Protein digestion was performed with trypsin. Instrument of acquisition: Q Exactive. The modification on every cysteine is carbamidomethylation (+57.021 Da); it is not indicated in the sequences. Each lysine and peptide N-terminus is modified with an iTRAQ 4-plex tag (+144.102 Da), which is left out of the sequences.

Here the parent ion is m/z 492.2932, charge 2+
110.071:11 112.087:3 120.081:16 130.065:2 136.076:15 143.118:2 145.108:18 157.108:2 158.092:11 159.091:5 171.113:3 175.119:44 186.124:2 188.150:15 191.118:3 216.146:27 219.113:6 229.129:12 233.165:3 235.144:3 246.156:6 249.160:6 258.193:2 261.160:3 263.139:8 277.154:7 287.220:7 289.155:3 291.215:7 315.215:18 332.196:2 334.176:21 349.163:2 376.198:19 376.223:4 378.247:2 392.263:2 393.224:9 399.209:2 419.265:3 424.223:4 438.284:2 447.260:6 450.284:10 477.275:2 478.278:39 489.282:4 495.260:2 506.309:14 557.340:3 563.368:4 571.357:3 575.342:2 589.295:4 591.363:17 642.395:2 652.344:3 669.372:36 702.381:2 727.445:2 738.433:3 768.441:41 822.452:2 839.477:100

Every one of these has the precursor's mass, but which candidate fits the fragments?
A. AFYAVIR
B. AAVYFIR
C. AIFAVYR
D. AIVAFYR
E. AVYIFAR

Answer: E, AVYIFAR. The b and y ions that match come to 3 for A, 3 for B, 3 for C, 3 for D and 11 for E.

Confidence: secure, 99%
Assigned peaks: 175.119 is y1, 246.156 is y2, 393.224 is y3, 506.309 is y4, 669.372 is y5, 768.441 is y6, 216.146 is b1, 315.215 is b2, 478.278 is b3, 591.363 is b4, 738.433 is b5, 157.108 is y1-H2O, 158.092 is y1-NH3, 229.129 is y2-NH3, 376.198 is y3-NH3, 489.282 is y4-NH3, 652.344 is y5-NH3, 188.150 is a1, 287.220 is a2, 450.284 is a3, 563.368 is a4, 191.118 is internal-FA-CO, 219.113 is internal-FA, 233.165 is internal-IF-CO, 235.144 is internal-VY-CO, 249.160 is internal-YI-CO, 261.160 is internal-IF, 263.139 is internal-VY, 277.154 is internal-YI, 332.196 is internal-IFA, 376.223 is internal-VYI, 424.223 is internal-YIF, 495.260 is internal-YIFA, 112.087 is imm R-NH3, 120.081 is imm F, 136.076 is imm Y, 145.108 is whole tag